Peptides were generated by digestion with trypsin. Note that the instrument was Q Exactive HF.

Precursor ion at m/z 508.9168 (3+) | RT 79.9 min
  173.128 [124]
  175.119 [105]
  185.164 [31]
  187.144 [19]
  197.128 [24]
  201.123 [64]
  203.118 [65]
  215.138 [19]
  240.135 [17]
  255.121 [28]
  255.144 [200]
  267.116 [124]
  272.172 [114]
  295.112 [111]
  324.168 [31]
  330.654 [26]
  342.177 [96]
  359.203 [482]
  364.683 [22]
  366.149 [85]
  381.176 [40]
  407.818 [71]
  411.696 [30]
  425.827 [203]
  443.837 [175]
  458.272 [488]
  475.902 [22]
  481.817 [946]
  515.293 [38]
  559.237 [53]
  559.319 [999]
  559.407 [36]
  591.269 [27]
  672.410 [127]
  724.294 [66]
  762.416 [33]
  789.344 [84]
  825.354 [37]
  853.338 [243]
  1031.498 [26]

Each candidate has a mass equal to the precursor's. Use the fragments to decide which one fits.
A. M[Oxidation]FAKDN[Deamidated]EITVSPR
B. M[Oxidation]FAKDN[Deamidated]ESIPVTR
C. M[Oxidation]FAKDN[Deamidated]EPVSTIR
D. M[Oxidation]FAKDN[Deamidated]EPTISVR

A, M[Oxidation]FAKDN[Deamidated]EITVSPR. How many b and y ions does each candidate match? 11 for A, 7 for B, 7 for C and 7 for D.

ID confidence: 98%
Assignments: 173.128 TV-CO internal | 175.119 y1+ | 187.144 IT-CO internal | 197.128 IT-H2O internal | 201.123 TV internal | 215.138 IT internal | 255.144 y2-NH3+ | 267.116 a2+ | 272.172 y2+ | 295.112 b2+ | 342.177 y3-NH3+ | 359.203 y3+ | 366.149 b3+ | 458.272 y4+ | 559.319 y5+ | 672.410 y6+ | 724.294 b6+ | 789.344 b7-CH4SO+ | 853.338 b7+ | 1031.498 y9+